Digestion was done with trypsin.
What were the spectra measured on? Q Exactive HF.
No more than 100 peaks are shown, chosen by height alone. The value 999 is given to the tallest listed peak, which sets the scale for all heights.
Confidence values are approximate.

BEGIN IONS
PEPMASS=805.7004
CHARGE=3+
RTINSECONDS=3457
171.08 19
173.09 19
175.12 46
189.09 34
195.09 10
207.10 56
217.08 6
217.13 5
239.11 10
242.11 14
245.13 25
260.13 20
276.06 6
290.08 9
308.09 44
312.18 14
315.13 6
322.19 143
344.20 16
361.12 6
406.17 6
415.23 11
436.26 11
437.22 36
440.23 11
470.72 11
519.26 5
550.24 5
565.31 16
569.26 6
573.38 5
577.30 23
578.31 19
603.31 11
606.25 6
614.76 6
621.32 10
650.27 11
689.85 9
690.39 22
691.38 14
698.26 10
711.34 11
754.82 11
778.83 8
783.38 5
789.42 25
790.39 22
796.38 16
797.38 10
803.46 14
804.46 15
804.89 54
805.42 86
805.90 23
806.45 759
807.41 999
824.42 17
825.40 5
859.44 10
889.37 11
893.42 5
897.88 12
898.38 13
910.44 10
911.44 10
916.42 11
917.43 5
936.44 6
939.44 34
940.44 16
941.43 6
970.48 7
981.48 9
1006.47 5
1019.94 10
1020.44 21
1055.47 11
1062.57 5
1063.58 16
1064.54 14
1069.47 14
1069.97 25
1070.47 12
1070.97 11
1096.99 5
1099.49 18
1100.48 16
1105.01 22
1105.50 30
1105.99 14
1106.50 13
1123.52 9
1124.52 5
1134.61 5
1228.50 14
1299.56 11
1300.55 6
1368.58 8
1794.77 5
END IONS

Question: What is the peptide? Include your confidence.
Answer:
#1 IKGHEC[+57.0215]VDC[+57.0215]EAQETHPFVATS (99%)

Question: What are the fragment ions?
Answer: 189.09 y2-H2O | 207.10 y2 | 260.13 y3-H2O | 436.26 b4 | 550.24 b9++ | 565.31 b5 | 603.31 y6-H2O | 606.25 b10-NH3++ | 614.76 b10++ | 621.32 y6 | 650.27 b11++ | 778.83 b13++ | 824.42 b7 | 859.44 y8 | 889.37 b15-NH3++ | 897.88 b15++ | 898.38 b15++ M+1 | 911.44 a8 | 939.44 b8 | 970.48 y9-H2O | 1019.94 b17++ | 1020.44 b17++ M+1 | 1069.47 b18++ | 1069.97 b18++ M+1 | 1070.47 b18++ M+2 | 1070.97 b18++ M+3 | 1099.49 y10-NH3 | 1105.01 b19++ | 1228.50 b10 | 1299.56 b11 | 1794.77 b15

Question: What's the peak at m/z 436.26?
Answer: That's b4 at m/z 436.26, in other words the first 4 residues (IKGH), charge 1+.